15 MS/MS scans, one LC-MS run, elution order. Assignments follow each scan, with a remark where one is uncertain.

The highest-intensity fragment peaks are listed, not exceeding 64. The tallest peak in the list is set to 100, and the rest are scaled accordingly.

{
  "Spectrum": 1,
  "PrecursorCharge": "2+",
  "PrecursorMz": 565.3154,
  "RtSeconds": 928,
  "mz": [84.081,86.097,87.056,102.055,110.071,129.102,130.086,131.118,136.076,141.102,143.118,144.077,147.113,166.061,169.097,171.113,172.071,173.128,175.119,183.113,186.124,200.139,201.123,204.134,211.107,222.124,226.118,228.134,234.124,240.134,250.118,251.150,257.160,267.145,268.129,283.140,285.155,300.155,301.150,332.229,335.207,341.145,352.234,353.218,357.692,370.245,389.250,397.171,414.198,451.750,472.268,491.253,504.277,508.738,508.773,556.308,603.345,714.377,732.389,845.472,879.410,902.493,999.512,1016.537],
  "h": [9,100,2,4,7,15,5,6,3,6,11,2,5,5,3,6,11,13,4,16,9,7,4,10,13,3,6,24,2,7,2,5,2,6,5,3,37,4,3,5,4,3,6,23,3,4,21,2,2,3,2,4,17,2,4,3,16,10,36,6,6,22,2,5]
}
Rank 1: LNGIEVDGK[Carbamidomethyl]K
Match confidence: 75%
Next best: nothing close
Assigned peaks:
m/z 84.081: immonium K-NH3
m/z 86.097: immonium L/I
m/z 87.056: immonium N
m/z 102.055: immonium E
m/z 129.102: y_1-H2O
m/z 130.086: y_1-NH3
m/z 143.118: int(GI-CO)
m/z 144.077: int(NG-CO)
m/z 147.113: y_1
m/z 171.113: int(GI)
m/z 172.071: int(NG)
m/z 200.139: a_2
m/z 211.107: b_2-NH3
m/z 228.134: b_2
m/z 257.160: a_3
m/z 267.145: b_3-H2O
m/z 268.129: b_3-NH3
m/z 285.155: b_3
m/z 300.155: int(GIE)
m/z 332.229: y_2
m/z 357.692: y_6-H2O^2
m/z 389.250: y_3
m/z 414.198: int(NGIE)
m/z 451.750: y_8^2
m/z 504.277: y_4
m/z 508.773: y_9^2
m/z 556.308: precursor-H2O^2
m/z 603.345: y_5
m/z 714.377: y_6-H2O
m/z 732.389: y_6
m/z 845.472: y_7
m/z 902.493: y_8
m/z 999.512: y_9-NH3
m/z 1016.537: y_9

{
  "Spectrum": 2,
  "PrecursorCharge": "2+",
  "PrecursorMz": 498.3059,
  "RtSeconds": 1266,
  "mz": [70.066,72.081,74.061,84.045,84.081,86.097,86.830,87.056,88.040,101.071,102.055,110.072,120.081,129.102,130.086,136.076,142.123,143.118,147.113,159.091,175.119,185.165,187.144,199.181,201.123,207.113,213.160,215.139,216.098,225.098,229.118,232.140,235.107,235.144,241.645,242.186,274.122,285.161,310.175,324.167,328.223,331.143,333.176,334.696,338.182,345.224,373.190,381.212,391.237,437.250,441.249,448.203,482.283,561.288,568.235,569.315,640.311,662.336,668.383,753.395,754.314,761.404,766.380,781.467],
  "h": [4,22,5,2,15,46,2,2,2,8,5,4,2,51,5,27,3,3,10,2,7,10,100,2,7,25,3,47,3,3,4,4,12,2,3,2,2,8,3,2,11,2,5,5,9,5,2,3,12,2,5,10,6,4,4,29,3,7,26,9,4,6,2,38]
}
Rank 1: TILVSHLGR
Match confidence: 99%
Next best: nothing close
Assigned peaks:
m/z 72.081: immonium V
m/z 74.061: a_1
m/z 86.097: immonium L/I
m/z 110.072: immonium H
m/z 175.119: y_1
m/z 185.165: int(LV-CO)
m/z 187.144: a_2
m/z 213.160: int(LV)
m/z 215.139: b_2
m/z 225.098: int(SH)
m/z 232.140: y_2
m/z 241.645: y_4^2
m/z 285.161: y_5^2
m/z 324.167: int(VSH)
m/z 328.223: b_3
m/z 334.696: y_6^2
m/z 338.182: int(SHL)
m/z 345.224: y_3
m/z 391.237: y_7^2
m/z 437.250: int(LVSH)
m/z 482.283: y_4
m/z 569.315: y_5
m/z 668.383: y_6
m/z 781.467: y_7

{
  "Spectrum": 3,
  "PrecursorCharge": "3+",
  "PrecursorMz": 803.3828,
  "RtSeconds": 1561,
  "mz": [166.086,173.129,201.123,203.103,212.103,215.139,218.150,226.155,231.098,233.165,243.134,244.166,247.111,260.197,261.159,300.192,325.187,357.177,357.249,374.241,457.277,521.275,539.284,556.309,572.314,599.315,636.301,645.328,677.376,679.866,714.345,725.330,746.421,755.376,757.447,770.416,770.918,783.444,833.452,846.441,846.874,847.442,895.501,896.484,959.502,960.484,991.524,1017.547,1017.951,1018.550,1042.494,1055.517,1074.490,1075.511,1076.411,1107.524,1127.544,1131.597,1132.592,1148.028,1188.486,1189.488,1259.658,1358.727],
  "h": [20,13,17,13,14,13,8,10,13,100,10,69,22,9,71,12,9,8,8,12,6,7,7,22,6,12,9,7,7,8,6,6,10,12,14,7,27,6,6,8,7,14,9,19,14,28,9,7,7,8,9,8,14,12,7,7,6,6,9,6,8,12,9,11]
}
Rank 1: IFIENVHNHNDDPNIN[Deamidated]M[Oxidation]NLK
Match confidence: 80%
Next best: IFIENVHNHNDDPNINM[Oxidation]N[Deamidated]LK (5%)
Assigned peaks (best match):
m/z 233.165: a_2
m/z 260.197: y_2
m/z 261.159: b_2
m/z 325.187: int(PNI)
m/z 357.177: int(IEN)
m/z 374.241: b_3
m/z 457.277: y_4-CH4SO
m/z 521.275: y_4
m/z 599.315: b_5-H2O
m/z 636.301: y_5
m/z 846.874: y_14^2
m/z 896.484: y_8-CH4SO
m/z 960.484: y_8
m/z 1017.951: b_17^2
m/z 1042.494: y_18-CH4SO^2
m/z 1074.490: y_18^2
m/z 1075.511: y_9
m/z 1148.028: y_19^2

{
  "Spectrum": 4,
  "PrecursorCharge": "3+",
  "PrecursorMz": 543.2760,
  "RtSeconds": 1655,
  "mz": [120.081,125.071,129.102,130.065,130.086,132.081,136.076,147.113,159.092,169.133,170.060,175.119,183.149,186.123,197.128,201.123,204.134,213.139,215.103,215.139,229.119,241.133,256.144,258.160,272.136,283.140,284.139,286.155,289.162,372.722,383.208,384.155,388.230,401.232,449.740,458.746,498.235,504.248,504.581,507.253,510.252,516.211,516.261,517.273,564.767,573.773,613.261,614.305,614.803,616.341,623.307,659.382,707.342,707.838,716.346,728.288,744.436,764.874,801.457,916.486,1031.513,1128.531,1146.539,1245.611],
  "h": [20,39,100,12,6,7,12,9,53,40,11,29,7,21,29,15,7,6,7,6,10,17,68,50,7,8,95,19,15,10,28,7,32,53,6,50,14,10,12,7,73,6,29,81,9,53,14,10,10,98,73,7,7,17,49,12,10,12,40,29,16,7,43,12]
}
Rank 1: no confident match

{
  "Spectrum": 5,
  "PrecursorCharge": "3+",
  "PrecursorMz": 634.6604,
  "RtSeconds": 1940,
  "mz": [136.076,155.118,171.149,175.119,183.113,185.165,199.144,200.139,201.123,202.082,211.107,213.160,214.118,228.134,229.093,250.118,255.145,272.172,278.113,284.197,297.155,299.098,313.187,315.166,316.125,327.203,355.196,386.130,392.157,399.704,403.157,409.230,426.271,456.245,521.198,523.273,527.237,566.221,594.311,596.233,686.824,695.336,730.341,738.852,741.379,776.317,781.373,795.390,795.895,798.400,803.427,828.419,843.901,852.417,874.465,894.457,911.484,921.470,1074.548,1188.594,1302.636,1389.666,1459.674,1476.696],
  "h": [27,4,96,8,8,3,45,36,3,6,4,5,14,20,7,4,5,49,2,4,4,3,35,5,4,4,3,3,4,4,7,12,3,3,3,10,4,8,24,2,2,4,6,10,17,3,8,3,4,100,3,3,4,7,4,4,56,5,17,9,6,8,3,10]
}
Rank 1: VLNVSSNNYLGFANHPR
Match confidence: 75%
Next best: nothing close
Assigned peaks:
m/z 136.076: immonium Y
m/z 175.119: y_1
m/z 185.165: a_2
m/z 200.139: int(LN-CO)
m/z 202.082: int(SN)
m/z 213.160: b_2
m/z 214.118: int(NV)
m/z 228.134: int(LN)
m/z 229.093: int(NN)
m/z 250.118: int(NY-CO)
m/z 255.145: y_2-NH3
m/z 272.172: y_2
m/z 278.113: int(NY)
m/z 316.125: int(SNN)
m/z 327.203: b_3
m/z 392.157: int(NNY)
m/z 399.704: y_7^2
m/z 403.157: int(SSNN)
m/z 409.230: y_3
m/z 426.271: b_4
m/z 456.245: y_8^2
m/z 523.273: y_4
m/z 594.311: y_5
m/z 686.824: y_12-NH3^2
m/z 695.336: y_12^2
m/z 730.341: y_13-NH3^2
m/z 738.852: y_13^2
m/z 741.379: y_6
m/z 781.373: y_7-NH3
m/z 798.400: y_7
m/z 828.419: b_8
m/z 894.457: y_8-NH3
m/z 911.484: y_8
m/z 1074.548: y_9
m/z 1188.594: y_10
m/z 1302.636: y_11
m/z 1389.666: y_12
m/z 1459.674: y_13-NH3
m/z 1476.696: y_13

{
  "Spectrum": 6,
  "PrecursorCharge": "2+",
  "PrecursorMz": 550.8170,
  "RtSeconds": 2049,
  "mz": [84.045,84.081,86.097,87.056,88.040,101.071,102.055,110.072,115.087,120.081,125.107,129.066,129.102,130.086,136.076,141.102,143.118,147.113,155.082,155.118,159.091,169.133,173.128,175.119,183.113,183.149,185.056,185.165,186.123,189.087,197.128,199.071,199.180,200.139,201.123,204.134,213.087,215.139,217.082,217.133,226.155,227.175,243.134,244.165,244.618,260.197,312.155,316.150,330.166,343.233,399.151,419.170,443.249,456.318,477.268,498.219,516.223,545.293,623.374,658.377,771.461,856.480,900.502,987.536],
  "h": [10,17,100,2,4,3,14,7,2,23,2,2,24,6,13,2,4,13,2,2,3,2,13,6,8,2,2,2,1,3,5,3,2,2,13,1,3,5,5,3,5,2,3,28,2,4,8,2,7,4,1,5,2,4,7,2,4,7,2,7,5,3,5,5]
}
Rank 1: none found

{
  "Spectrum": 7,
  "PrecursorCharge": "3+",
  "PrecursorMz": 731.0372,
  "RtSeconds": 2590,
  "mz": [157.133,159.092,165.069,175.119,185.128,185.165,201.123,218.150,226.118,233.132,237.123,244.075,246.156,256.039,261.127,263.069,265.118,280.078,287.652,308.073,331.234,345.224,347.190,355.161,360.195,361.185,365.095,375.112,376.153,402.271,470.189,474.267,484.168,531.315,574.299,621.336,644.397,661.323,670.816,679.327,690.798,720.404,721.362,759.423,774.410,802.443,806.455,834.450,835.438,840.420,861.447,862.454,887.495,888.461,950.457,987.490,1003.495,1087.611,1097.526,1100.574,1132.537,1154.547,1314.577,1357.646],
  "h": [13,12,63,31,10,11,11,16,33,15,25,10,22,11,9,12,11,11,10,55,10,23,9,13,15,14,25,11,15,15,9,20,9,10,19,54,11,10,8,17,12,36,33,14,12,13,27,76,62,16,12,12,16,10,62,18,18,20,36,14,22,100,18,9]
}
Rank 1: PPLHEFLPQEDEDIEALAK
Match confidence: 99%
Next best: nothing close
Assigned peaks:
m/z 201.123: y_2-NH3
m/z 218.150: y_2
m/z 287.652: b_5^2
m/z 331.234: y_3
m/z 355.161: int(PQE)
m/z 361.185: b_6^2
m/z 402.271: y_4
m/z 470.189: int(PQED)
m/z 531.315: y_5
m/z 574.299: b_5
m/z 644.397: y_6
m/z 670.816: y_12-NH3^2
m/z 679.327: y_12^2
m/z 721.362: b_6
m/z 759.423: y_7
m/z 806.455: a_7
m/z 834.450: b_7
m/z 888.461: y_8
m/z 1003.495: y_9
m/z 1132.537: y_10
m/z 1357.646: y_12

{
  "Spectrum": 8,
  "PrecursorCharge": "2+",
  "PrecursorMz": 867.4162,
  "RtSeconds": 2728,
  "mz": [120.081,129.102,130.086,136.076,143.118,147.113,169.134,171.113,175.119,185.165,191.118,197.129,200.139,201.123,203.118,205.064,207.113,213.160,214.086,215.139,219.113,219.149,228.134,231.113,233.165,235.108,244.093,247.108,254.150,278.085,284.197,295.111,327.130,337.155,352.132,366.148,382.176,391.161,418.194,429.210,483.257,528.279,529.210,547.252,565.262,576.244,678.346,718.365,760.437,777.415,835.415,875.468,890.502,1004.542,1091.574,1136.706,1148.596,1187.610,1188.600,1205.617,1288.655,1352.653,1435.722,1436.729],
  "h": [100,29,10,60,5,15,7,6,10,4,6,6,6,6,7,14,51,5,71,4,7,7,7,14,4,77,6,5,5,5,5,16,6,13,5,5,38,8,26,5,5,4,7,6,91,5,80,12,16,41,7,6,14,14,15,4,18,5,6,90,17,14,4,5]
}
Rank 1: YAFM[Oxidation]GGSNLVIFN[Ammonia-loss]SSK
Match confidence: 70%
Next best: nothing close
Assigned peaks:
m/z 120.081: immonium F
m/z 129.102: y_1-H2O
m/z 130.086: y_1-NH3
m/z 136.076: immonium Y
m/z 147.113: y_1
m/z 185.165: int(LV-CO)
m/z 191.118: int(AF-CO)
m/z 200.139: int(NL-CO)
m/z 205.064: int(M[Oxidation]G)
m/z 207.113: a_2
m/z 213.160: int(LV)
m/z 219.113: int(AF)
m/z 228.134: int(NL)
m/z 235.108: b_2
m/z 295.111: int(FM[Oxidation])
m/z 352.132: int(FM[Oxidation]G)
m/z 366.148: int(AFM[Oxidation])
m/z 382.176: b_3
m/z 418.194: y_4
m/z 529.210: b_4
m/z 547.252: y_5-H2O
m/z 565.262: y_5
m/z 678.346: y_6
m/z 777.415: y_7
m/z 835.415: precursor-CH4SO^2
m/z 890.502: y_8
m/z 1004.542: y_9
m/z 1091.574: y_10
m/z 1148.596: y_11
m/z 1187.610: y_12-H2O
m/z 1188.600: y_12-NH3
m/z 1205.617: y_12
m/z 1288.655: y_13-CH4SO
m/z 1352.653: y_13
m/z 1435.722: y_14-CH4SO
m/z 1436.729: y_14-CH4SO iso1

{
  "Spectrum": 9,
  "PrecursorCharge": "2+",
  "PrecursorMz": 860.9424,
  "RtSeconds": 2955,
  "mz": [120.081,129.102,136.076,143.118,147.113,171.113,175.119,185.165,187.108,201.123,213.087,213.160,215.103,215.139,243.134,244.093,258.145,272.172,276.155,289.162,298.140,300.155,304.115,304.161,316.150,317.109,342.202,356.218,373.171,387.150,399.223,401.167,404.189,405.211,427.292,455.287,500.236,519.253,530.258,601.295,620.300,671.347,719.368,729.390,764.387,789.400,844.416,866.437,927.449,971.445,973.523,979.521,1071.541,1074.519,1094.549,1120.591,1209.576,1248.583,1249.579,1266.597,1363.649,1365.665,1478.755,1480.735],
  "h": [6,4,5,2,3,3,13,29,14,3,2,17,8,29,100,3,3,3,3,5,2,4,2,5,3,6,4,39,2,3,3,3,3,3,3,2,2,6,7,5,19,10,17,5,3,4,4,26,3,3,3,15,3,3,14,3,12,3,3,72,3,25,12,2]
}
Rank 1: IQ[Deamidated]LVGDDLFVTNTER
Match confidence: 98%
Next best: nothing close
Assigned peaks:
m/z 120.081: immonium F
m/z 175.119: y_1
m/z 185.165: int(LV-CO)
m/z 201.123: int(VT)
m/z 213.160: int(LV)
m/z 215.139: a_2
m/z 243.134: b_2
m/z 304.161: y_2
m/z 342.202: int(Q[Deamidated]LV)
m/z 356.218: b_3
m/z 387.150: int(VGDD)
m/z 399.223: int(Q[Deamidated]LVG)
m/z 401.167: int(GDDL)
m/z 405.211: y_3
m/z 427.292: a_4
m/z 455.287: b_4
m/z 519.253: y_4
m/z 620.300: y_5
m/z 719.368: y_6
m/z 866.437: y_7
m/z 979.521: y_8
m/z 1094.549: y_9
m/z 1209.576: y_10
m/z 1248.583: y_11-H2O
m/z 1249.579: y_11-NH3
m/z 1266.597: y_11
m/z 1365.665: y_12
m/z 1478.755: y_13

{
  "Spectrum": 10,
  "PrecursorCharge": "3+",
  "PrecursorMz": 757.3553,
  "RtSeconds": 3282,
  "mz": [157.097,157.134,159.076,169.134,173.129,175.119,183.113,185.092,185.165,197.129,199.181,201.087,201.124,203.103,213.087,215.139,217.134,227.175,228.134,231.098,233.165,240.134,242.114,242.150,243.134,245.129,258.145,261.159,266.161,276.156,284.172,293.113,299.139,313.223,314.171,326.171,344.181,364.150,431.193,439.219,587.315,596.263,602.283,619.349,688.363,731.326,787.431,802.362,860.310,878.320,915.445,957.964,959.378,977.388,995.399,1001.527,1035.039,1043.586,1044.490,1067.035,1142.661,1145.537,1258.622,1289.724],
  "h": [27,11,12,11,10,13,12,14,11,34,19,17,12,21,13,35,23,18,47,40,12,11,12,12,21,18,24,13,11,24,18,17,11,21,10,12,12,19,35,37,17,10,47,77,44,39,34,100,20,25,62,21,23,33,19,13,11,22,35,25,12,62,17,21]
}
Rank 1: GTTDSMDTTVITEIAEYYEK with an M+3 precursor
Match confidence: 99%
Next best: nothing close
Assigned peaks:
m/z 159.076: b_2
m/z 242.114: b_3-H2O
m/z 258.145: y_2-H2O
m/z 276.156: y_2
m/z 314.171: int(EIA)
m/z 326.171: int(ITE-H2O)
m/z 344.181: int(ITE)
m/z 364.150: int(AEY)
m/z 439.219: y_3
m/z 602.283: y_4
m/z 731.326: y_5
m/z 802.362: y_6
m/z 915.445: y_7
m/z 1044.490: y_8
m/z 1145.537: y_9
m/z 1258.622: y_10

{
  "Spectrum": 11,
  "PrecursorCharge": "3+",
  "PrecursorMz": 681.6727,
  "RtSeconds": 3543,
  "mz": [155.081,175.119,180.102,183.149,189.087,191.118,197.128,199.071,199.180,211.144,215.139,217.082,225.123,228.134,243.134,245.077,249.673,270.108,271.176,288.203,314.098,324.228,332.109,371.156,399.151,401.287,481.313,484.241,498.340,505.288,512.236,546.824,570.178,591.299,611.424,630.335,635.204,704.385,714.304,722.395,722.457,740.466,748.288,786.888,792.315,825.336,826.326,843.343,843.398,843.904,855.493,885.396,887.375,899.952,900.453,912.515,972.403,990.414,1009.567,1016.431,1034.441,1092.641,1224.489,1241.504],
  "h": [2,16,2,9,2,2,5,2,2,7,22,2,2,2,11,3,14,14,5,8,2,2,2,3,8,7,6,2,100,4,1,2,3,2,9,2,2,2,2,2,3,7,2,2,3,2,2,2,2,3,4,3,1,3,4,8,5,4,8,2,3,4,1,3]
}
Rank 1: ELLNTYEFPGDEIPIIR with an aluminium ion in place of three protons (+23.958 Da); the site is not settled
Match confidence: 90%
Next best: nothing close
Assigned peaks:
m/z 155.081: int(PG)
m/z 175.119: y_1
m/z 183.149: int(IP-CO)
m/z 211.144: int(IP)
m/z 215.139: a_2
m/z 217.082: int(DE-CO)
m/z 225.123: b_2-H2O
m/z 228.134: int(LN)
m/z 243.134: b_2
m/z 245.077: int(DE)
m/z 249.673: y_4^2
m/z 270.108: int(PGD)
m/z 271.176: y_2-NH3
m/z 288.203: y_2
m/z 324.228: int(IPI)
m/z 399.151: int(PGDE)
m/z 401.287: y_3
m/z 481.313: y_4-NH3
m/z 498.340: y_4
m/z 505.288: y_9^2
m/z 512.236: int(PGDEI)
m/z 611.424: y_5
m/z 722.457: y_6-H2O
m/z 740.466: y_6
m/z 855.493: y_7
m/z 887.375: b_7
m/z 912.515: y_8
m/z 1009.567: y_9
m/z 1016.431: b_8-H2O
m/z 1034.441: b_8

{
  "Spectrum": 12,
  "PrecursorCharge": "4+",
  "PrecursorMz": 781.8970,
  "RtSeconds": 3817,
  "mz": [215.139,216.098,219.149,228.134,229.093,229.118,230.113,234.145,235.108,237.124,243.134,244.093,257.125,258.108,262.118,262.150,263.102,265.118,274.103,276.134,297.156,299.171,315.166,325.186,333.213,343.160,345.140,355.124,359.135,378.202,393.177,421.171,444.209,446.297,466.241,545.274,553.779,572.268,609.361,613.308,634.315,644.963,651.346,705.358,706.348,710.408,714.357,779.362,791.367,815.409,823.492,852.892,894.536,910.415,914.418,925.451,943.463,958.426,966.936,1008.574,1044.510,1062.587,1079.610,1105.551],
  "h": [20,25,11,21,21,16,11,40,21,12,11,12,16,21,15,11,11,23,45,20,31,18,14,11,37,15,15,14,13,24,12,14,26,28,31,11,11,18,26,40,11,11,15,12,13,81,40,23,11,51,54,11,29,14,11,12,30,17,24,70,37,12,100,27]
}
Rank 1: VSQEQN[Deamidated]GAVNKTDNAFNNIANAITYIVSK
Match confidence: 85%
Next best: nothing close
Assigned peaks:
m/z 215.139: y_4-NH3^2
m/z 216.098: int(SQ)
m/z 228.134: int(NI)
m/z 229.093: int(NN)
m/z 230.113: int(QE-CO)
m/z 234.145: y_2
m/z 237.124: int(TY-CO)
m/z 244.093: int(QN[Deamidated])
m/z 257.125: int(ANA)
m/z 258.108: int(QE)
m/z 262.118: int(FN)
m/z 265.118: int(TY)
m/z 297.156: b_3-H2O
m/z 299.171: int(NIA)
m/z 315.166: b_3
m/z 333.213: y_3
m/z 343.160: int(N[Deamidated]GAV)
m/z 345.140: int(SQE)
m/z 378.202: int(ITY)
m/z 444.209: b_4
m/z 446.297: y_4
m/z 572.268: b_5
m/z 609.361: y_5
m/z 710.408: y_6
m/z 779.362: b_15^2
m/z 823.492: y_7
m/z 852.892: b_16^2
m/z 894.536: y_8
m/z 914.418: b_9
m/z 958.426: b_18-NH3^2
m/z 966.936: b_18^2
m/z 1008.574: y_9
m/z 1062.587: y_10-NH3
m/z 1079.610: y_10

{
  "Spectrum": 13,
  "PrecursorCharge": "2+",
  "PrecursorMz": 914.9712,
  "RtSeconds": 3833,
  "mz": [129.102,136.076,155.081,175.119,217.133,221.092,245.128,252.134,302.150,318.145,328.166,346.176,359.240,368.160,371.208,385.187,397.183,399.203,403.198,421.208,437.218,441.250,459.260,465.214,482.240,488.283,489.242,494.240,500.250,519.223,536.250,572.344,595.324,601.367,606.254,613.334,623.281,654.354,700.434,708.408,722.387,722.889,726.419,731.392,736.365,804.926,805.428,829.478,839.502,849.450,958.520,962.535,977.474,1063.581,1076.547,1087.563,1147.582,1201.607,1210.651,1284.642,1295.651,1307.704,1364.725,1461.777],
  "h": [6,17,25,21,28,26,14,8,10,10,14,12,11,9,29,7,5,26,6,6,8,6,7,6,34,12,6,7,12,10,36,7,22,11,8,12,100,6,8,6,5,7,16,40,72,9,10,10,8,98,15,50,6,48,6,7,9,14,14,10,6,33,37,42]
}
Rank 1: YGFPGPFTILISPTM[Dioxidation]R
Match confidence: 85%
Next best: nothing close
Assigned peaks:
m/z 136.076: immonium Y
m/z 155.081: int(PG)
m/z 175.119: y_1
m/z 217.133: int(FP-CO)
m/z 221.092: b_2
m/z 245.128: int(FP)
m/z 252.134: int(PGP)
m/z 302.150: int(GFP)
m/z 328.166: int(PFT-H2O)
m/z 346.176: int(PFT)
m/z 368.160: b_3
m/z 399.203: int(FPGP)
m/z 403.198: int(GPFT)
m/z 437.218: a_4
m/z 459.260: int(PFTI)
m/z 465.214: b_4
m/z 500.250: int(PGPFT)
m/z 519.223: y_4-NH3
m/z 536.250: y_4
m/z 572.344: int(PFTIL)
m/z 606.254: y_5-NH3
m/z 613.334: int(PGPFTI)
m/z 623.281: y_5
m/z 654.354: y_11^2
m/z 722.387: y_13-H2O^2
m/z 722.889: y_13-H2O^2 iso1
m/z 731.392: y_13^2
m/z 736.365: y_6
m/z 804.926: y_14^2
m/z 805.428: y_14^2 iso1
m/z 849.450: y_7
m/z 962.535: y_8
m/z 1063.581: y_9
m/z 1210.651: y_10
m/z 1307.704: y_11
m/z 1364.725: y_12
m/z 1461.777: y_13

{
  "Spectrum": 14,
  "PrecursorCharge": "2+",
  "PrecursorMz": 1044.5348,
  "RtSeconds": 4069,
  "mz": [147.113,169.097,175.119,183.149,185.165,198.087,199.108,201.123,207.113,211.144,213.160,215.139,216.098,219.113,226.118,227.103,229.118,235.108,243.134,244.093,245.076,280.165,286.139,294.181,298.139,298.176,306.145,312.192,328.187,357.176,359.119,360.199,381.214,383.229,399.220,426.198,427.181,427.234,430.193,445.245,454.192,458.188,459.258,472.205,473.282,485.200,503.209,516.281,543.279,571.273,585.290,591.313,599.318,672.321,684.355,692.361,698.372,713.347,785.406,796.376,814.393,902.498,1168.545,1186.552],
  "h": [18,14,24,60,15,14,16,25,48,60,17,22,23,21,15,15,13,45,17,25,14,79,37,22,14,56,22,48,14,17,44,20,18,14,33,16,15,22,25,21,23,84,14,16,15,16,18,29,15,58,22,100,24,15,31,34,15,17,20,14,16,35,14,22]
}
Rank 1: GDADVIITGGSEAPITPLSFAG
Match confidence: 90%
Next best: nothing close
Assigned peaks:
m/z 216.098: a_3
m/z 244.093: b_3
m/z 280.165: int(PLS-H2O)
m/z 286.139: int(ADV)
m/z 294.181: int(PIT-H2O)
m/z 298.139: int(EAP)
m/z 298.176: int(PLS)
m/z 306.145: int(SFA)
m/z 312.192: int(PIT)
m/z 328.187: int(DVI)
m/z 359.119: b_4
m/z 383.229: int(APIT)
m/z 430.193: a_5
m/z 445.245: int(PLSF)
m/z 458.188: b_5
m/z 516.281: int(PLSFA)
m/z 543.279: a_6
m/z 571.273: b_6
m/z 591.313: y_6
m/z 684.355: b_7
m/z 692.361: y_7
m/z 785.406: b_8
m/z 902.498: y_9
m/z 1168.545: b_13-H2O
m/z 1186.552: b_13

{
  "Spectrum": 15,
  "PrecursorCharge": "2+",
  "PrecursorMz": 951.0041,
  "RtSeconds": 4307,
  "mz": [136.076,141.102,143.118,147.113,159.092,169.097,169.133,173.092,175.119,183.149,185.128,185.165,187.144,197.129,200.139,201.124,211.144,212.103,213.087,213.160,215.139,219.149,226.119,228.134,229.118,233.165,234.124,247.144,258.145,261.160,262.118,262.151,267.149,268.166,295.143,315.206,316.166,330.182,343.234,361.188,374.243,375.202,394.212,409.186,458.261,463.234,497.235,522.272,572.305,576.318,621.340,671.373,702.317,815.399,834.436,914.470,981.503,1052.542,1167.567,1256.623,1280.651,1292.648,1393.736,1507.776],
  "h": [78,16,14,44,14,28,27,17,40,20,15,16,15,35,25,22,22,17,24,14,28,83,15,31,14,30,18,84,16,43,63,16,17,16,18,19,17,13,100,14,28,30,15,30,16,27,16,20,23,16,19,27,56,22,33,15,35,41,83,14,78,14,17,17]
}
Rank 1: VFFNLLDAFYVNN[Deamidated]PVK
Match confidence: 98%
Next best: nothing close
Assigned peaks:
m/z 136.076: immonium Y
m/z 147.113: y_1
m/z 169.133: int(PV-CO)
m/z 197.129: int(PV)
m/z 200.139: int(NL-CO)
m/z 201.124: int(LD-CO)
m/z 213.087: int(N[Deamidated]P)
m/z 219.149: a_2
m/z 228.134: int(NL)
m/z 229.118: int(LD)
m/z 234.124: int(FN-CO)
m/z 247.144: b_2
m/z 262.118: int(FN)
m/z 267.149: int(FF-CO)
m/z 295.143: int(FF)
m/z 343.234: y_3
m/z 375.202: int(FNL)
m/z 394.212: b_3
m/z 409.186: int(FFN)
m/z 458.261: y_4
m/z 522.272: int(FFNL)
m/z 572.305: y_5
m/z 621.340: b_5
m/z 671.373: y_6
m/z 834.436: y_7
m/z 981.503: y_8
m/z 1052.542: y_9
m/z 1167.567: y_10
m/z 1280.651: y_11
m/z 1393.736: y_12
m/z 1507.776: y_13

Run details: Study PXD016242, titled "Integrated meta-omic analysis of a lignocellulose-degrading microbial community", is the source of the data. Sample details: organism: SEM1b microbial consortium (Ruminiclostridium thermocellum, Coprothermobacter proteolyticus, Methanothermobacter thermautotrophicus and others); material: cells from culture; medium: spruce cellulose medium; time: 23 h. Digestion protease: trypsin. MS2 spectra: HCD, acquired on Q Exactive.